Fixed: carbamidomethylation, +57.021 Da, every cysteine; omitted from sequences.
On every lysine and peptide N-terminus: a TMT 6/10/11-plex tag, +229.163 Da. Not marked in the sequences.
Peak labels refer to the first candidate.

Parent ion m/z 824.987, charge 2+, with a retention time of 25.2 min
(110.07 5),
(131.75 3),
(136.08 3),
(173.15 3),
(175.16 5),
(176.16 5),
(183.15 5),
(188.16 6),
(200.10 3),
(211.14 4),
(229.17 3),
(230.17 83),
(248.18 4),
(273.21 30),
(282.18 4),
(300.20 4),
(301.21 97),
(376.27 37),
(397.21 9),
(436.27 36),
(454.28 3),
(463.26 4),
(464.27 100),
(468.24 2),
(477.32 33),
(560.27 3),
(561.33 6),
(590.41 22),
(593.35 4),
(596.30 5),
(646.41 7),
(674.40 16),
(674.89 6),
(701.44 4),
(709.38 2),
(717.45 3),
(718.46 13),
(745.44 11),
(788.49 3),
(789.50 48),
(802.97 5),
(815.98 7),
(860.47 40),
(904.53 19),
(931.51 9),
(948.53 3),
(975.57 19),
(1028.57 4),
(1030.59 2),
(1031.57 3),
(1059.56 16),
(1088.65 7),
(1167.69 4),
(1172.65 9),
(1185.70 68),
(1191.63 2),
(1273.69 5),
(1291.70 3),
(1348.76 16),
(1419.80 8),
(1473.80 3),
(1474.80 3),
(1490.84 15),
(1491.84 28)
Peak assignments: 136.08 [imm(Y)], 183.15 [internal-PL-CO], 200.10 [internal-AQ], 211.14 [internal-PL], 230.17 [intact tag], 273.21 [a1], 282.18 [internal-PLA], 301.21 [b1], 376.27 [y1], 397.21 [internal-PLAD], 436.27 [a2], 464.27 [b2], 468.24 [internal-PLADA], 477.32 [y2], 561.33 [b3], 590.41 [y3], 593.35 [y9++], 596.30 [internal-PLADAQ], 646.41 [a4], 674.40 [b4], 674.89 [y10++], 701.44 [y4-NH3], 717.45 [a5], 718.46 [y4], 745.44 [b5], 789.50 [y5], 815.98 [precursor-H2O++], 860.47 [b6], 904.53 [y6], 931.51 [b7], 975.57 [y7], 1031.57 [a8], 1059.56 [b8], 1088.65 [y8], 1167.69 [y9-H2O], 1172.65 [b9], 1185.70 [y9], 1273.69 [b10], 1348.76 [y10]
Assignment: AYPLADAQLTK [confident]
Modifications: only the fixed ones; Formula: C70[13C]8H127N15[15N]2O21; Theoretical neutral mass: 1647.9602 Da; Explained intensity: 86%; Bond coverage: 10 of 10; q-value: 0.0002; Source protein: H/ACA ribonucleoprotein complex subunit 2 (A0A8V0Y1R2); Taxon: Gallus gallus; Order not shown by the fragments: none

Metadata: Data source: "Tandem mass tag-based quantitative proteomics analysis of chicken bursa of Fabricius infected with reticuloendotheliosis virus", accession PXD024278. Derived from Gallus gallus. The sample: strain: specific-pathogen-free chicken; material: bursa of Fabricius; fraction: 5. Protein digestion was performed with trypsin. The peptide ions were fragmented by HCD; the mass spectrometer was Q Exactive Plus.